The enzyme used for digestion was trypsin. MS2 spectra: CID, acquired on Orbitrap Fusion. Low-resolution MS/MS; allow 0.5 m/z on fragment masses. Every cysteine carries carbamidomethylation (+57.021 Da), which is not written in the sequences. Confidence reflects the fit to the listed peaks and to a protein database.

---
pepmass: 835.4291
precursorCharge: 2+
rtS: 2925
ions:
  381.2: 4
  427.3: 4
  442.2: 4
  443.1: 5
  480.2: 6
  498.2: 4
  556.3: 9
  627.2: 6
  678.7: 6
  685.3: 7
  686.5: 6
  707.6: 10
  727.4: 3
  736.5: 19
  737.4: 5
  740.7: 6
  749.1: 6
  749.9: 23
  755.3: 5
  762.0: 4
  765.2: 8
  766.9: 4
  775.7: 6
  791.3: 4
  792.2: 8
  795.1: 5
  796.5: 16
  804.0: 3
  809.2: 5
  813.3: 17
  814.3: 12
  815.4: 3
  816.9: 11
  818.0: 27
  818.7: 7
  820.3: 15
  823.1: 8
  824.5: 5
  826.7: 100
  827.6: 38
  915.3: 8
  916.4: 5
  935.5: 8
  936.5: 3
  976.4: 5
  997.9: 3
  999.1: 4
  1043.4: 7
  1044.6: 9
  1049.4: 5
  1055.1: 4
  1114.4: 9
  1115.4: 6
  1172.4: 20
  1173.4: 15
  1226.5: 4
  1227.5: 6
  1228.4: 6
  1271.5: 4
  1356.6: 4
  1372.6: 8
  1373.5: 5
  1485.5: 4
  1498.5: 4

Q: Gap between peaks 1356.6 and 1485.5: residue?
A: The match is glutamate (E): gap 128.9, residue mass 129.0.

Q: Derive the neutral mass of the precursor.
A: 1668.844 Da, i.e. (m/z − 1.00728) × 2.

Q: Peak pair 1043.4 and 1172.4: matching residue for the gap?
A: The residue mass of glutamate (E) is 129.0, which matches the gap of 129.0.

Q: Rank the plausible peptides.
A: VVVTVEQTEEELER[Label:13C(6)15N(4)] (confident)

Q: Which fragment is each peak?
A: 427.3 -> y3 +LER[Label:13C(6)15N(4)]; 556.3 -> y4 +E; 685.3 -> y5 +E; 814.3 -> y6 +E; 915.3 -> y7 +T; 1043.4 -> y8 +Q; 1172.4 -> y9 +E; 1271.5 -> y10 +V; 1372.6 -> y11 +T; 736.5 -> y12(2+) +V; 498.2 -> b5; 627.2 -> b6 +E; 755.3 -> b7 +Q; 1114.4 -> b10 +TEE; 1356.6 -> b12 +EL; 1485.5 -> b13 +E; 381.2 -> b4-18; 480.2 -> b5-18; 1226.5 -> b11-17; 826.7 -> p-18(2+); 815.4 -> y6 iso1; 916.4 -> y7 iso1; 1115.4 -> b10 iso1; 1173.4 -> y9 iso1; 1373.5 -> y11 iso1

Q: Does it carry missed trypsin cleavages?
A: Missed sites: 0.